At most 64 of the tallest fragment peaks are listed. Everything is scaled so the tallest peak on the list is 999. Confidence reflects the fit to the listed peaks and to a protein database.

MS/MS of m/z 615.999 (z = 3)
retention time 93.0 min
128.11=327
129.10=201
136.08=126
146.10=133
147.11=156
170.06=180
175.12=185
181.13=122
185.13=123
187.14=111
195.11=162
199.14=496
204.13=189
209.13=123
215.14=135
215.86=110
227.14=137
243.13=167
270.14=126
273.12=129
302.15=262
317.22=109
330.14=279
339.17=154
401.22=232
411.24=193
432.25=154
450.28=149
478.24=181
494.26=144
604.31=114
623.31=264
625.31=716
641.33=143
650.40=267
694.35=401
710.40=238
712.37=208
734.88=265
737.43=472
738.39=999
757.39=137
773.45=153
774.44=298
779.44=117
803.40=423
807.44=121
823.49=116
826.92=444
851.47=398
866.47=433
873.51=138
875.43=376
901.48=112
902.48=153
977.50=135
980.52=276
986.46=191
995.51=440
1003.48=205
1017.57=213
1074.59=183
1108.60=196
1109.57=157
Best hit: RGELFLLEESSIFRK + a sodium ion in place of a proton (+21.982 Da) (site open) (90%)
Species: Mus musculus | Measured neutral mass: 1844.975 Da
Explained peaks:
129.10 → y(1)-H2O
147.11 → y(1)
450.28 → y(3)
478.24 → b(4)
625.31 → b(5)
650.40 → y(5)
710.40 → a(6)
737.43 → y(6)
738.39 → b(6)
851.47 → b(7)
866.47 → y(7)
977.50 → y(8)-H2O
980.52 → b(8)
995.51 → y(8)
1108.60 → y(9)

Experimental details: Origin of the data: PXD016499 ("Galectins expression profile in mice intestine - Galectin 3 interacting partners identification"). Material from Mus musculus was analysed. Experimental condition: strain: C57BL/6; material: jejunum enterocytes. The proteins underwent trypsin digestion. The method of fragmentation was HCD.